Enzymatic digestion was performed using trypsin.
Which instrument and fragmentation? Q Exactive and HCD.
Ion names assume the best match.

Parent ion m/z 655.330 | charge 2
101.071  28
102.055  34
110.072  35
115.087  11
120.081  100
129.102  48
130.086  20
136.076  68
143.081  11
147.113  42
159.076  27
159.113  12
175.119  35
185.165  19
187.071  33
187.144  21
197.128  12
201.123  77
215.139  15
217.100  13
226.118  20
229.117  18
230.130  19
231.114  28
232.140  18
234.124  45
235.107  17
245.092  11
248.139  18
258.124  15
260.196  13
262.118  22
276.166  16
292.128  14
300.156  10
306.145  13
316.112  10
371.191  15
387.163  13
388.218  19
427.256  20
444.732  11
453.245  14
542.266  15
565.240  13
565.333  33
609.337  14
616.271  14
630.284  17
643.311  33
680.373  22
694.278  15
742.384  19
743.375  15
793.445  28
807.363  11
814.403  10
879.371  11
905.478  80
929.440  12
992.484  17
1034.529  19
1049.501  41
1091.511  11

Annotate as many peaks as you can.
120.08 -> imm. F | 905.48 -> y8 | 136.08 -> imm. Y | 175.12 -> y1 | 102.06 -> imm. E | 101.07 -> a1 | 680.37 -> y6 | 1034.53 -> y9 | 248.14 -> a2 | 630.28 -> b5 | 258.12 -> b2-H2O | 609.34 -> y5 | 453.25 -> y8++ | 387.16 -> b3-H2O | 444.73 -> y8-NH3++

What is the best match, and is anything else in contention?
{"QFEPQAASLYR": 0.99}

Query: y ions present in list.
y1, y5, y6, y8 and y9.

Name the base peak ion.
The signal at m/z 120.081 is annotated imm. F: the immonium ion of phenylalanine.

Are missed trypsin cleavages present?
None.